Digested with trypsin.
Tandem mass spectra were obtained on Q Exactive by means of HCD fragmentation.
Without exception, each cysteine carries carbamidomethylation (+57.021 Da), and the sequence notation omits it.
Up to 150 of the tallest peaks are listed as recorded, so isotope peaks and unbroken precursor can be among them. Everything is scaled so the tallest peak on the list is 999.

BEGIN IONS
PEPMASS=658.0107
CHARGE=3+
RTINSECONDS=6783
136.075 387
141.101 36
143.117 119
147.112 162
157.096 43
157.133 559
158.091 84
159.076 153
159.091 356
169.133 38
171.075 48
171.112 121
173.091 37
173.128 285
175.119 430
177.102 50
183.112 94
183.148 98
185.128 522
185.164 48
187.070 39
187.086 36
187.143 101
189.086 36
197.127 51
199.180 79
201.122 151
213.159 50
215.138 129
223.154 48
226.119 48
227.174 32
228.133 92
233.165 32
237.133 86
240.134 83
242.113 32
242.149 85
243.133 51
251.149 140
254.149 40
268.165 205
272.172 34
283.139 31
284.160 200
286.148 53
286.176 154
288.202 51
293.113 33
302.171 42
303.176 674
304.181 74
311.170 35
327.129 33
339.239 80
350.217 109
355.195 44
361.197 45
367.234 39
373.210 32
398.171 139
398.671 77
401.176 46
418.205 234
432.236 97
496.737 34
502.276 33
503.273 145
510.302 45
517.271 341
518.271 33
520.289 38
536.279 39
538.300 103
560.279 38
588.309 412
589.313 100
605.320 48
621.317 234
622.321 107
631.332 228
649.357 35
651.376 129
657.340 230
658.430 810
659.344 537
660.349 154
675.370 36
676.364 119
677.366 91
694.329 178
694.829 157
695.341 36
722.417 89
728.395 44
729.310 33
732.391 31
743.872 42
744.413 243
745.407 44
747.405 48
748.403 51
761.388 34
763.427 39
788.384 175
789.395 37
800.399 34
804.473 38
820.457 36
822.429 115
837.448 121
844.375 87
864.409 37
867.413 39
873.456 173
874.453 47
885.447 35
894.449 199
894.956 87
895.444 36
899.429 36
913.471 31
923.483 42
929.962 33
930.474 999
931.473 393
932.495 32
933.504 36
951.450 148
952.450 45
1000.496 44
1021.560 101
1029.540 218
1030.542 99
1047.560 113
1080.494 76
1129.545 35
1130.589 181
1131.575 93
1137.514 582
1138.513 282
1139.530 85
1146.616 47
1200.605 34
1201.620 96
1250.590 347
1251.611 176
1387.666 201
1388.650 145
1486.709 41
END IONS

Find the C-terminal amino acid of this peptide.
Arginine (R)

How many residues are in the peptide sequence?
19 residues long.

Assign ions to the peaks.
immonium Y at 136.075, internal LG-CO at 143.117, a2+ at 157.133, y1-NH3+ at 158.091, internal AS at 159.076, internal ST-H2O at 171.075, internal LG at 171.112, y1+ at 175.119, b2+ at 185.128, internal LV-CO at 185.164, internal GE at 187.070, internal TL-CO at 187.143, internal ST at 189.086, internal TL-H2O at 197.127, internal LV at 213.159, internal TL at 215.138, internal HL-CO at 223.154, internal VH at 237.133, internal AAV at 242.149, internal HL at 251.149, b3-H2O+ at 254.149, internal STL-H2O at 284.160, y3-NH3+ at 286.148, internal EY at 293.113, internal STL at 302.171, y3+ at 303.176, y3+ isotope at 304.181, internal LVH at 350.217, b4-H2O+ at 355.195, b4+ at 373.210, y4-NH3+ at 401.176, y4+ at 418.205, b10-H2O++ at 502.276, y5+ at 517.271, y5+ isotope at 518.271, y6+ at 588.309, y6+ isotope at 589.313, y13++ at 694.329, y13++ isotope at 694.829, b7+ at 722.417, y14++ at 743.872, y8+ at 788.384, y8+ isotope at 789.395, y15++ at 800.399, y17-H2O++ at 885.447, y17++ at 894.449, y17++ isotope at 894.956, y18++ at 929.962, y9+ at 951.450, y9+ isotope at 952.450, b10+ at 1021.560, y10+ at 1080.494, y11+ at 1137.514, y11+ isotope at 1138.513, y12+ at 1250.590, y13+ at 1387.666, y14+ at 1486.709

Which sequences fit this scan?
{"LASTLVHLGEYQ[Deamidated]AAVDGAR": 0.98}

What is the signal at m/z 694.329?
The peak at m/z 694.329 is y13++: the last 13 residues (HLGEYQAAVDGAR), charge 2+.

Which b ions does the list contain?
b2, b4, b7 and b10.

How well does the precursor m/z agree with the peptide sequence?
The calculated m/z equals 658.0093; accordingly, the error equals +2.1 ppm.

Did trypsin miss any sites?
It has none.